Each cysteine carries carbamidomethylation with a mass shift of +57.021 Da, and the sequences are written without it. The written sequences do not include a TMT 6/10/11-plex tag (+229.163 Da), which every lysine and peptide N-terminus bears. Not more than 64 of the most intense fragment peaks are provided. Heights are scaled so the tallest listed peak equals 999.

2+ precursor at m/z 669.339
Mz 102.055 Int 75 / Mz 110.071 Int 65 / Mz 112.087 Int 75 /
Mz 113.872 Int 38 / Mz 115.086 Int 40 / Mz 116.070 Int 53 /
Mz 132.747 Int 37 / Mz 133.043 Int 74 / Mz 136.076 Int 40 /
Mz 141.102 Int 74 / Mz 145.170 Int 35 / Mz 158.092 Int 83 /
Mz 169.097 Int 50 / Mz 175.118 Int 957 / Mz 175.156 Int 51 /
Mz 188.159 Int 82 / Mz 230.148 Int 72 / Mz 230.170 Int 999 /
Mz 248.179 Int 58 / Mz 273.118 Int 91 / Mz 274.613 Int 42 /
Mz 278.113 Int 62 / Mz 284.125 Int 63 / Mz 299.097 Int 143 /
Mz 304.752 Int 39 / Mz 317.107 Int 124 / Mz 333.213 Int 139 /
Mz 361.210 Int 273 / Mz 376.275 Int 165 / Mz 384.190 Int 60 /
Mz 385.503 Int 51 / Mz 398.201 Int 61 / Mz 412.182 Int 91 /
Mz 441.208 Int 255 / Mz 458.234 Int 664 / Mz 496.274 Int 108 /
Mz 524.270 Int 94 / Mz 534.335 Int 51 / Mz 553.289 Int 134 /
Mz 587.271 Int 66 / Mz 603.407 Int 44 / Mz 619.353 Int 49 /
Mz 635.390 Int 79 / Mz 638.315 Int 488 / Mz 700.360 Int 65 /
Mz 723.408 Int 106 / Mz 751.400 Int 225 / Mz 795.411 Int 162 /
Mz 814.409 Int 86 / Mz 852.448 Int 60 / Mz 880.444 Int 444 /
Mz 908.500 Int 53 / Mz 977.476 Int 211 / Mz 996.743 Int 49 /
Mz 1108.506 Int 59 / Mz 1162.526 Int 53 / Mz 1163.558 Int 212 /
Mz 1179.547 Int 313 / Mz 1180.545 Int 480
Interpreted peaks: 175.118 = y1; 458.234 = y4; 587.271 = y5; 700.360 = y6; 814.409 = y7; 977.476 = y8; 361.210 = b1; 524.270 = b2; 638.315 = b3; 751.400 = b4; 880.444 = b5; 1163.558 = b8; 158.092 = y1-NH3; 273.118 = y2-NH3; 441.208 = y4-NH3; 333.213 = a1; 496.274 = a2; 723.408 = a4; 852.448 = a5; 141.102 = int(PA-CO); 169.097 = int(PA); 278.113 = int(YN); 284.125 = int(PAD); 102.055 = imm E; 112.087 = imm R-NH3; 136.076 = imm Y; 230.170 = whole tag
Peptide call: MYNIEPADR, secure, 99%
Modifications: only the fixed ones | Theoretical neutral mass: 1336.6648 Da | Share of listed intensity explained: 68% | Backbone bonds with an ion: 6 of 8 | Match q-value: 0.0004 | Measured neutral mass: 1336.663 Da | Order not fixed by the main ion series: P6-D8

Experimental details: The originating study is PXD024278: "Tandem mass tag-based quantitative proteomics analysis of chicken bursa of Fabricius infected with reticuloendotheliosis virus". Species of origin: Gallus gallus. Bursa ground in liquid nitrogen, TCA/acetone precipitation, SDS lysis, trypsin digestion, TMT labelling and pooling, high-pH reversed-phase fractionation into 6 fractions; nanoLC (EASY-nLC 1000) Q Exactive Plus DDA. Protease used: trypsin. Precursors were fragmented using HCD; instrument: Q Exactive Plus.